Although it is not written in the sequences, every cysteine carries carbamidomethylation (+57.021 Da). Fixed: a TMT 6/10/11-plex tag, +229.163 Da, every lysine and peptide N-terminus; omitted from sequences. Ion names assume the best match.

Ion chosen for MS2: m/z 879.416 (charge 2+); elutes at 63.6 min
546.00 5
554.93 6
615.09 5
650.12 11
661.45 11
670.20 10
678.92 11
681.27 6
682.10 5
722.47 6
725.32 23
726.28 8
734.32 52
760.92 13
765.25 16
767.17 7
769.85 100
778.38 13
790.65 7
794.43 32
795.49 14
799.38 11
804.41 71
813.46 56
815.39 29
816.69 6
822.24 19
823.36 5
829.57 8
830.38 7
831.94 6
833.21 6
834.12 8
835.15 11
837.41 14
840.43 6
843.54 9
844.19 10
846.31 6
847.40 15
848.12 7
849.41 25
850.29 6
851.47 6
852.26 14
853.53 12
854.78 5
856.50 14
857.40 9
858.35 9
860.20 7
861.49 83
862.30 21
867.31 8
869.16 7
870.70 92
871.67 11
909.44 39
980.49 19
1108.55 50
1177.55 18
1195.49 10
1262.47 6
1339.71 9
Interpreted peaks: y7 650.12, y8 +Q 778.38, y9 +A 849.41, y13 1262.47, b4 681.27, b5 +I 794.43, b6 +D 909.44, b7 +A 980.49, b8 +Q 1108.55, b9 +S 1195.49, b11 +GS 1339.71, b12^2+ +Q 734.32, b13^2+ +A 769.85, b14^2+ +S 813.46, b9-H2O 1177.55, parent-H2O^2+ 870.70, b5 isotope 795.49, y9 isotope 850.29
Proposed peptide: EHANIDAQSGSQASN (prob. 0.99)
Mods: only the fixed ones | Intensity explained: 49% | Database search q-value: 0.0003 | Taxon: Rattus norvegicus | Neutral mass: 1756.817 Da | Residues whose order the peaks leave open: E1-H2, A3-N4, G10-S11

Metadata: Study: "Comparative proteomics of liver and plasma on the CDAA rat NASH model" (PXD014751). The origin of the sample is Rattus norvegicus. Sample details: strain: Han Wistar (RjHan:WI); time: 12 weeks on diet; diet: CDAA and CSAA animals mixed in one TMT plex. Peptides were produced with trypsin as the protease. Instrument used: Orbitrap Fusion Lumos. Fragmentation used: CID. Fragment masses are of low resolution, good to about 0.5 m/z.